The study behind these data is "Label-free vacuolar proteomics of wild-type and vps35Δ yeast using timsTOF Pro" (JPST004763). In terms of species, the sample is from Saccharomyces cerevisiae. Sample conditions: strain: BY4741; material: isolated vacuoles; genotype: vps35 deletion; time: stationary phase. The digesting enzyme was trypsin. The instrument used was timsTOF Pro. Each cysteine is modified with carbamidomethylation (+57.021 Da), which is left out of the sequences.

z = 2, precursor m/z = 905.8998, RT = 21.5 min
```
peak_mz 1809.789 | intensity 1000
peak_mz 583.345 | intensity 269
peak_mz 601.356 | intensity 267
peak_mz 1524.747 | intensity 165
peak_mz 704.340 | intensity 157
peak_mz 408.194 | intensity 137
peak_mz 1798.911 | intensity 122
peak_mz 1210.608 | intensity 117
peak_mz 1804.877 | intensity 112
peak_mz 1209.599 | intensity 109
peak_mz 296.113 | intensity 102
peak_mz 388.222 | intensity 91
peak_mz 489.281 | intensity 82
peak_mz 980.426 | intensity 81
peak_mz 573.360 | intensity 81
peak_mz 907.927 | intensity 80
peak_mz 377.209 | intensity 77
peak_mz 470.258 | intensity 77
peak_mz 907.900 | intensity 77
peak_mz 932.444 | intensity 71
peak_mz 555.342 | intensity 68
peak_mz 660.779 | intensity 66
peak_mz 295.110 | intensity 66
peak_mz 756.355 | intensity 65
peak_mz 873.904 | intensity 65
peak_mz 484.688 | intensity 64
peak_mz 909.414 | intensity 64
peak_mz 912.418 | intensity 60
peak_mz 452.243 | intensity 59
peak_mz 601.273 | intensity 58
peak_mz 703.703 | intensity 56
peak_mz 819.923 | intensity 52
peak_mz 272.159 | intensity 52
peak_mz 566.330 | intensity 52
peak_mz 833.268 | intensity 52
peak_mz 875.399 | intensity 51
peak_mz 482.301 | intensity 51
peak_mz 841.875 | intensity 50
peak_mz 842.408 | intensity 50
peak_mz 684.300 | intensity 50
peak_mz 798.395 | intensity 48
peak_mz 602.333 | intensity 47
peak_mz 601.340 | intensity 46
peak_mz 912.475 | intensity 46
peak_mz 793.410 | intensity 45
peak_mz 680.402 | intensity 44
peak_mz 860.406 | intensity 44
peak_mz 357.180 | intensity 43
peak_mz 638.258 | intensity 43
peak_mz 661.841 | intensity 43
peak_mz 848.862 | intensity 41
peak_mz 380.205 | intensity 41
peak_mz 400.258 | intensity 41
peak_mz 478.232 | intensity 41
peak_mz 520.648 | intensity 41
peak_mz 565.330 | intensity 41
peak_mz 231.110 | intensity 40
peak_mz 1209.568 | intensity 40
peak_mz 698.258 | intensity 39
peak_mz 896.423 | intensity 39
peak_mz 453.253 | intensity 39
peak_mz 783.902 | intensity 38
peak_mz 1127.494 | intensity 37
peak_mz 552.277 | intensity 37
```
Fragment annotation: 231.11 is b2-CH4SO; 295.11 is b2; 377.21 is y3; 380.21 is a3; 408.19 is b3; 684.30 is b5; 704.34 is y6; 980.43 is y8; 1127.49 is y9
Peptide matches:
* M(ox)FLFEFEM(ox)PTETEK - 0.90
Chemical formula: C82H119N15O27S2 | Calculated mass: 1809.7841 Da | Mass error: +0.5 ppm | Share of listed intensity explained: 13% | Bond coverage: 6 of 13 | Species: Saccharomyces cerevisiae | Observed mass: 1809.785 Da | Order taken from the database: M1-F2, F4-E5, E7-M8, P9-E11, T12-K14